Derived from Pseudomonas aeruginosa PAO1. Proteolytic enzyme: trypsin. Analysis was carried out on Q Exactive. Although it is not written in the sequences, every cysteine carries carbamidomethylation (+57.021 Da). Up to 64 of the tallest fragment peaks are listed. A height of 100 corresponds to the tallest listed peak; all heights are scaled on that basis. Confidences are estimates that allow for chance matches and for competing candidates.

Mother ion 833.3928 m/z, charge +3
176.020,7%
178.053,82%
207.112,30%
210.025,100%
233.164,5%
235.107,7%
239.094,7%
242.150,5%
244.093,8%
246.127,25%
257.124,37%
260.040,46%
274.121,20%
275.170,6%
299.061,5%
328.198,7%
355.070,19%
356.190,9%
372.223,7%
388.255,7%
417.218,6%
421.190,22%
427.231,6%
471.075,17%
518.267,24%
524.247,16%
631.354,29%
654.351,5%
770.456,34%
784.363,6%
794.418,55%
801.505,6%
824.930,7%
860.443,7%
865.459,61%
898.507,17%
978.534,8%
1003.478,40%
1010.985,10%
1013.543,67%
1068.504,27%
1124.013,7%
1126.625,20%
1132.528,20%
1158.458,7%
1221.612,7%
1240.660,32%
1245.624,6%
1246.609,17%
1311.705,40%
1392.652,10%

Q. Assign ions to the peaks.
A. 417.218 is y3, 518.267 is y4, 631.354 is y5, 794.418 is y6, 865.459 is y7, 978.534 is y8, 1221.612 is y10, 860.443 is y14^2, 1010.985 is y17^2, 1068.504 is y18^2, 1132.528 is y19^2, 235.107 is b2, 1124.013 is y19-NH3^2, 207.112 is a2

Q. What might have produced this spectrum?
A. AYQDGEDQRDVDQLAYLTNQR
Confidence: 0.99
Alternatives: nothing close